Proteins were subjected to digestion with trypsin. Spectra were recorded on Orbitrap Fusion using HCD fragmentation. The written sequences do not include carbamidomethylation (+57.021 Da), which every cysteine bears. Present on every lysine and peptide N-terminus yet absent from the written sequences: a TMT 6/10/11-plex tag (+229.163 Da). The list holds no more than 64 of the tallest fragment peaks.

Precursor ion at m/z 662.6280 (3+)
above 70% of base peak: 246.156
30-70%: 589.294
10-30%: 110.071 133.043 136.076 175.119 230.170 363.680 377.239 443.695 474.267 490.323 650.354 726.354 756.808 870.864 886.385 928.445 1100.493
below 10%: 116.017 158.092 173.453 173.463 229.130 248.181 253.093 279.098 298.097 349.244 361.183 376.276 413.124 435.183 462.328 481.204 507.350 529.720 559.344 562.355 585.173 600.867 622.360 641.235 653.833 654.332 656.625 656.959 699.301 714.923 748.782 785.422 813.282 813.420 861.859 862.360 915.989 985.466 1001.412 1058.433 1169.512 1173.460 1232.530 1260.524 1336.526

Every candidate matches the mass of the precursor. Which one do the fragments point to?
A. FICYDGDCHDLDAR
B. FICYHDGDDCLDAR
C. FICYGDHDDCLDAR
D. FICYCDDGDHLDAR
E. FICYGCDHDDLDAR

Select A (FICYDGDCHDLDAR).

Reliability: 0.99
Ions assigned: immonium H = 110.071, immonium C(cam) = 133.043, immonium Y = 136.076, y1-NH3 = 158.092, y1 = 175.119, y2-NH3 = 229.130, cleaved tag = 230.170, y2 = 246.156, internal HD = 253.093, internal YD = 279.098, internal CH = 298.097, a1 = 349.244, y3 = 361.183, y6^2 = 363.680, b1 = 377.239, internal DCH = 413.124, y7-NH3^2 = 435.183, y7^2 = 443.695, a2 = 462.328, y4 = 474.267, internal HDLD = 481.204, b2 = 490.323, y9^2 = 529.720, y5 = 589.294, a3 = 622.360, b3 = 650.354, p-H2O^3 = 656.625, p-NH3^3 = 656.959, b9^2 = 699.301, y6 = 726.354, y12^2 = 748.782, b10^2 = 756.808, a4 = 785.422, b4 = 813.420, b12-H2O^2 = 861.859, b12-H2O^2 13C = 862.360, b12^2 = 870.864, y7 = 886.385, b5 = 928.445, b6 = 985.466, y8 = 1001.412, y9 = 1058.433, b7 = 1100.493, y10 = 1173.460, a8 = 1232.530, b8 = 1260.524, y11 = 1336.526